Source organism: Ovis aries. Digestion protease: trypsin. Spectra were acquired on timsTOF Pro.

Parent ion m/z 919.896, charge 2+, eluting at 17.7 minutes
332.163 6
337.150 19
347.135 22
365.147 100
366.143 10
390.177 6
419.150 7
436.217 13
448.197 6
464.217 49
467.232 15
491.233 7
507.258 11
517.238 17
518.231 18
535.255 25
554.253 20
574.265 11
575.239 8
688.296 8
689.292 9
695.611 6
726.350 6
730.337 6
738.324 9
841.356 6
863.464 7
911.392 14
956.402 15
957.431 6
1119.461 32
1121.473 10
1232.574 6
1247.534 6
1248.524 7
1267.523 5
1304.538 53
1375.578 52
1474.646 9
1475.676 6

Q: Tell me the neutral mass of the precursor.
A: 1837.777 Da, from (m/z − 1.00728) × 2.

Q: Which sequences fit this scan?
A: NSYVAGQYDDTASYER
Match confidence: 0.99

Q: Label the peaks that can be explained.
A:
mz,ion
337.150,a3
347.135,b3-H2O
365.147,b3
464.217,b4
467.232,y3
507.258,a5
517.238,b5-H2O
518.231,b5-NH3
535.255,b5
554.253,y4
574.265,b6-H2O
575.239,b6-NH3
688.296,y12++
726.350,y6
841.356,y7
911.392,p-NH3++
956.402,y8
1119.461,y9
1247.534,y10
1267.523,b12-H2O
1304.538,y11
1375.578,y12
1474.646,y13

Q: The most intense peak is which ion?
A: m/z 365.147 = b3; the first 3 residues (NSY), charge 1+.